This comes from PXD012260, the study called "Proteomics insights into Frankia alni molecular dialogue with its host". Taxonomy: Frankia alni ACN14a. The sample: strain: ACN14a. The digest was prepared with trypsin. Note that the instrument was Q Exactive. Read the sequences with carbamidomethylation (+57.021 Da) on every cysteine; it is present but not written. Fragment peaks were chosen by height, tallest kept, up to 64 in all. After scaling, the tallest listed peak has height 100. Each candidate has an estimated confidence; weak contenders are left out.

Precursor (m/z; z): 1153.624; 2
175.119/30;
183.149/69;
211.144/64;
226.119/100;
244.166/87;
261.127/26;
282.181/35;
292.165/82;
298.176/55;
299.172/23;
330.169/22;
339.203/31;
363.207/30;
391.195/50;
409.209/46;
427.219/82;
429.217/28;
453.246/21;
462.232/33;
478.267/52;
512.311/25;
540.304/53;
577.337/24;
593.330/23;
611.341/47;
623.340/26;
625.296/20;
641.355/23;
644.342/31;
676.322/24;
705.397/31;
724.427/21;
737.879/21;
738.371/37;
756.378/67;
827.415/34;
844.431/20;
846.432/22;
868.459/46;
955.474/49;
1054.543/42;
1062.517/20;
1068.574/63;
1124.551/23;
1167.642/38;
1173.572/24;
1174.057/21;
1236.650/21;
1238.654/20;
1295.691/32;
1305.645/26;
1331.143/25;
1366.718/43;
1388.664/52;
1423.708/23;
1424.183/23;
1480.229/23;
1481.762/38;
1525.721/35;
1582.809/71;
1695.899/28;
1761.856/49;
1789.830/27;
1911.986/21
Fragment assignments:
244.17,y2
478.27,y4
577.34,y5
705.40,y7
868.46,y8
1068.57,y10
1167.64,y11
1295.69,y12
1366.72,y13
1481.76,y14
1582.81,y15
1695.90,y16
1911.99,y18
282.18,b3
611.34,b6
724.43,b7
1238.65,b12
593.33,b6-H2O
298.18,internal-PLS
299.17,internal-AQV
330.17,internal-LSE
391.20,internal-YGAV
427.22,internal-PLSE
540.30,internal-PLSEL
641.36,internal-PLSELT
Candidates, best first:
#1 AIPLSELTDAQVSIYGAVAYKP 90%
Molecular formula: C106H168N24O33 | Calculated monoisotopic mass: 2305.2206 Da | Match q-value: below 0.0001